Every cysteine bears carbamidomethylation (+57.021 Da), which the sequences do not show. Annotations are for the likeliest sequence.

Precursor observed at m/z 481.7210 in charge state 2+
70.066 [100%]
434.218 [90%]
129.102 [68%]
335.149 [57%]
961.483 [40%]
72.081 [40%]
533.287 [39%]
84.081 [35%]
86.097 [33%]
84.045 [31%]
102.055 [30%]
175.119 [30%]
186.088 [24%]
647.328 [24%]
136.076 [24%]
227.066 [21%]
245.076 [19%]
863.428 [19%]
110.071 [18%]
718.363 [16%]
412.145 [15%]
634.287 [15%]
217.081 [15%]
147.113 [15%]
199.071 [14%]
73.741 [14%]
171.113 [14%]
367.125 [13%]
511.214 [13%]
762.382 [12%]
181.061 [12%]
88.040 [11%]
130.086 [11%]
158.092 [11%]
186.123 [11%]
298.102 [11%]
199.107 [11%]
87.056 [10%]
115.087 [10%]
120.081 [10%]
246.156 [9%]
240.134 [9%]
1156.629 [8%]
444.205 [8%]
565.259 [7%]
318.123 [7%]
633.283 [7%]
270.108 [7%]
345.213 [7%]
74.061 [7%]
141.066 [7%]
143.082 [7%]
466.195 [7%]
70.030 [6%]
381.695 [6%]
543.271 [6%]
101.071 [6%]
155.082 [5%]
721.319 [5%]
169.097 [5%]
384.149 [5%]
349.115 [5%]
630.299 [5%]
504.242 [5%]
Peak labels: 175.119 (y1), 335.149 (y2), 434.218 (y3), 533.287 (y4), 647.328 (y5), 718.363 (y6), 245.076 (b2), 158.092 (y1-NH3), 318.123 (y2-NH3), 630.299 (y5-NH3), 227.066 (b2-H2O), 298.102 (b3-H2O), 412.145 (b4-H2O), 511.214 (b5-H2O), 102.055 (a1), 217.081 (a2), 72.081 (Imm-V), 84.045 (Imm-E-H2O), 87.056 (Imm-N), 88.040 (Imm-D)
Best match: EDANVVCR
Confidence: near certain
Elemental formula: C37H63N13O15S; Calculated mass: 961.4287 Da; Share of listed intensity explained: 43%; Bond coverage: 6 of 7; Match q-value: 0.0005; Measured neutral mass: 961.427 Da; Order taken from the database: E1-D2

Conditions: The sample under study is from Nematostella vectensis. The peptides come from proteins digested with trypsin. What were the spectra measured on? Q Exactive. Fragment peaks have been charge-reduced to 1+ wherever their charge could be determined.